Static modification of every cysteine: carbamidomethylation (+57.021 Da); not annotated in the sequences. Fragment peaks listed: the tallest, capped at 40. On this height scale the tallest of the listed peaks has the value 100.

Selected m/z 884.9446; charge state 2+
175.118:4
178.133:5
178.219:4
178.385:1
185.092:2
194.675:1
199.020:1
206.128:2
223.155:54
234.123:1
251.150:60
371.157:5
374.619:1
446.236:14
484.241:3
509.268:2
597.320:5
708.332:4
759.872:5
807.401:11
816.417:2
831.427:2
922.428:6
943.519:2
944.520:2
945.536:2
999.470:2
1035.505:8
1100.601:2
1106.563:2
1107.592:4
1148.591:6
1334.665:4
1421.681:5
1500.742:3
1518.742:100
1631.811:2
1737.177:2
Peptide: HLPSGEILDVFDAAER, probability 0.99
Monoisotopic mass: 1767.8792 Da; Precursor mass error: -2.6 ppm; From protein: Cytoplasmic aconitate hydratase (ACO1, P21399); Position in protein: 743-758; Species: Homo sapiens
Annotated peaks:
- y1, 175.118
- int. PS, 185.092
- a2, 223.155
- b2, 251.150
- int. PSGE, 371.157
- y4, 446.236
- int. PSGEI, 484.241
- int. PSGEIL, 597.320
- y6, 708.332
- y14^2+, 759.872
- y7, 807.401
- y15^2+, 816.417
- y8, 922.428
- y9, 1035.505
- y10, 1148.591
- y12, 1334.665
- y13, 1421.681
- y14-H2O, 1500.742
- y14, 1518.742
- y15, 1631.811

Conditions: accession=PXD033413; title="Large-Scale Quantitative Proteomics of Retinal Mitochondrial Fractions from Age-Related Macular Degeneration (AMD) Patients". The sample comes from Homo sapiens. The proteins underwent trypsin digestion. What were the spectra measured on? Orbitrap Fusion Lumos.